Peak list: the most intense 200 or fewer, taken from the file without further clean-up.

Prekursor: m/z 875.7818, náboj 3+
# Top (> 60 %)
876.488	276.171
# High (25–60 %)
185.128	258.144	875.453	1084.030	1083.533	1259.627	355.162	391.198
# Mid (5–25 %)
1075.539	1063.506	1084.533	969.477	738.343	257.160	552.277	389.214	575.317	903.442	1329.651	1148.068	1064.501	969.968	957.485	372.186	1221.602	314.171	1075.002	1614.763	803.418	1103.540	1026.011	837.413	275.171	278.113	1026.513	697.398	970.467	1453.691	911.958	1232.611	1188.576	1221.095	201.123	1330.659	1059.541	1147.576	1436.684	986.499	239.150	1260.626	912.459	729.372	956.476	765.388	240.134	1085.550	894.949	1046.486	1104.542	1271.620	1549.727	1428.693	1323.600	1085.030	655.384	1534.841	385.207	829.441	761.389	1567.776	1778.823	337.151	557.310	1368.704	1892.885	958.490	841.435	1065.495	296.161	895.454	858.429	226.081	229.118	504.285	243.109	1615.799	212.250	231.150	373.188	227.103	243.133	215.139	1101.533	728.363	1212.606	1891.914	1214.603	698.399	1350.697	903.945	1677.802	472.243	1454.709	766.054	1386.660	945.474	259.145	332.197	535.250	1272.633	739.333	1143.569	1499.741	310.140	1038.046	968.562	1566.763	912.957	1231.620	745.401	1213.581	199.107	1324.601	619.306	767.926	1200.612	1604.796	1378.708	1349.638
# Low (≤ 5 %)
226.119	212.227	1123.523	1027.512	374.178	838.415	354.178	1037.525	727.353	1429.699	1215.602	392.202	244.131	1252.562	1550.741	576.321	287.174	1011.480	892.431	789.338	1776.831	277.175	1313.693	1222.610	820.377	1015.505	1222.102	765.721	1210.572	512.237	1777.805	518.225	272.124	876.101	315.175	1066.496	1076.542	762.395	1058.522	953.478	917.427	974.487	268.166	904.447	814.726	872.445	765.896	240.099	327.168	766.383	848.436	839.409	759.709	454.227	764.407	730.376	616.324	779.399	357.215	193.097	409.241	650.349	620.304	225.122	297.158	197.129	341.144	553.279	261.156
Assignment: AIFKDIDQQLSRFPEVGEYNQK [very strong]
PTMs: none
Molecular formula: C118H181N31O37
Monoisotopic mass: 2624.3235 Da
Mass error: +0.0 ppm
Bonds covered: 15 of 21
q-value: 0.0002
Observed mass: 2624.324 Da
Order taken from the database: A1-I2, S11-R12, P14-E15, G17-E18, Q21-K22
Peak assignments: 275.171 is y2; 389.214 is y3; 552.277 is y4; 738.343 is y6; 837.413 is y7; 1063.506 is y9; 1210.572 is y10; 1453.691 is y12; 727.353 is y12++; 911.958 is y15++; 969.477 is y16++; 1026.011 is y17++; 1083.533 is y18++; 1147.576 is y19++; 765.388 is y19+++; 1221.095 is y20++; 185.128 is b2; 332.197 is b3; 575.317 is b5; 803.418 is b7; 1059.541 is b9; 1037.525 is b18++; 257.160 is y2-H2O; 258.144 is y2-NH3; 372.186 is y3-NH3; 535.250 is y4-NH3; 820.377 is y7-NH3; 1046.486 is y9-NH3; 1349.638 is y11-NH3; 1436.684 is y12-NH3; 1677.802 is y14-NH3; 903.442 is y15-NH3++; 1075.002 is y18-NH3++; 1212.606 is y20-NH3++; 557.310 is b5-H2O; 1231.620 is b21-NH3++; 357.215 is KDI internal; 391.198 is FKD internal; 472.243 is KDID internal; 504.285 is IFKD internal; 512.237 is PEVGE internal; 259.145 is y2-NH3 13C; 373.188 is y3-NH3 13C; 392.202 is FKD internal 13C; 553.279 is y4 13C; 576.321 is b5 13C; 765.721 is y19+++ 13C; 766.054 is y19+++ 13C2; 766.383 is y19+++ 13C3; 838.415 is y7 13C; 903.945 is y15-NH3++ 13C; 904.447 is y15-NH3++ 13C2; 912.459 is y15++ 13C; 912.957 is y15++ 13C2; 1026.513 is y17++ 13C; 1064.501 is y9 13C; 1065.495 is y9 13C2; 1066.496 is y9 13C3; 1084.030 is y18++ 13C; 1084.533 is y18++ 13C2; 1085.030 is y18++ 13C3; 1148.068 is y19++ 13C; 1221.602 is y20++ 13C; 1222.102 is y20++ 13C2; 1222.610 is y20++ 13C3

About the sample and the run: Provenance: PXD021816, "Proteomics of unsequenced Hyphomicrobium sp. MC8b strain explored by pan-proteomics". Species of origin: Hyphomicrobium sp. MC8b. Experimental condition: strain: MC8b; material: cells; medium: mineral minimal medium; time: exponential phase; genome: PRJEB40967. Digested with trypsin. The peptides were measured on Q Exactive HF.